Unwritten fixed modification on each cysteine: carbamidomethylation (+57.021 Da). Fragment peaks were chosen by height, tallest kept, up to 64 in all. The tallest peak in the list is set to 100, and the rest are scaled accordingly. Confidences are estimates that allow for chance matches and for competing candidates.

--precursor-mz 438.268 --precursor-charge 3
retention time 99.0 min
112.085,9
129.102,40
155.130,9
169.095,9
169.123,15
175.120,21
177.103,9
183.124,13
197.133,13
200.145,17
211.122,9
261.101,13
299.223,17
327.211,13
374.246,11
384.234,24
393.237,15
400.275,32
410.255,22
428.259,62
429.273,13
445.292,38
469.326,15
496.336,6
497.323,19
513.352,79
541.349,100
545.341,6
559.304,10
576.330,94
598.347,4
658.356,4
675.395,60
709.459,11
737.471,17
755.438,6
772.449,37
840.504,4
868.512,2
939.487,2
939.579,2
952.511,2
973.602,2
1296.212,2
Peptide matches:
1. RAVTIPVMAKAR	99%
Modifications: none
Chemical formula: C57H105N19O14S
Theoretical neutral mass: 1311.7809 Da
Bonds covered: 8 of 11
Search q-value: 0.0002
Precursor neutral mass: 1311.782 Da
Order taken from the database: R1-V3, K10-A11
Peaks accounted for: 175.120 y1 +R | 374.246 y3 +KA | 445.292 y4 +A | 576.330 y5 +M | 675.395 y6 +V | 772.449 y7 +P | 327.211 b3 +RAV | 428.259 b4 +T | 541.349 b5 +I | 737.471 b7 +PV | 868.512 b8 +M | 559.304 y5-NH3 | 755.438 y7-NH3 | 211.122 b2-NH3 | 410.255 b4-H2O | 299.223 a3 | 513.352 a5

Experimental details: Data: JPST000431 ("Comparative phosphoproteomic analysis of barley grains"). Experimental condition: organism: Hordeum vulgare; material: seed embryo; extract: phosphopeptide enrichment (HAMMOC). Protease: trypsin. Acquisition instrument: TripleTOF 5600.